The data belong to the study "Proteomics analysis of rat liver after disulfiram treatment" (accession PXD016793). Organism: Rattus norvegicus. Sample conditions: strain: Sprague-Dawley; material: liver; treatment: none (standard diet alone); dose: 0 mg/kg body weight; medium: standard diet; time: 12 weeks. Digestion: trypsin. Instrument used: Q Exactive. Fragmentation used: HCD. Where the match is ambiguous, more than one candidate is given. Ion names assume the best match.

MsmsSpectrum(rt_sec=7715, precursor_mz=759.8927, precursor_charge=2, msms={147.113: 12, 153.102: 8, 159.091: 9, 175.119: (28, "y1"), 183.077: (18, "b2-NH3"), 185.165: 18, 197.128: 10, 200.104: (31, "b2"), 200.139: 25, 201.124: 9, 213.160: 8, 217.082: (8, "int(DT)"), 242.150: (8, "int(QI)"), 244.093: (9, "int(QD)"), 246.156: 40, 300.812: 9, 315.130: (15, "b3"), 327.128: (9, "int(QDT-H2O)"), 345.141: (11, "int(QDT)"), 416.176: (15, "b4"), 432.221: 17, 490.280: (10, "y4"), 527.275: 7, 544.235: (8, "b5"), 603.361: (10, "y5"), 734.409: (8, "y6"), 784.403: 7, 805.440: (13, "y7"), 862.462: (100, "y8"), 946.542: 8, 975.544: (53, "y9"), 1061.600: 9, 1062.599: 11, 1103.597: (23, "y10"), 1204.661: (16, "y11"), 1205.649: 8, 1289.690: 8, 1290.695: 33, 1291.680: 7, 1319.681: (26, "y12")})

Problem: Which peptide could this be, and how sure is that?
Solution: AQDTQIGAMLMAIR
Conf.: firm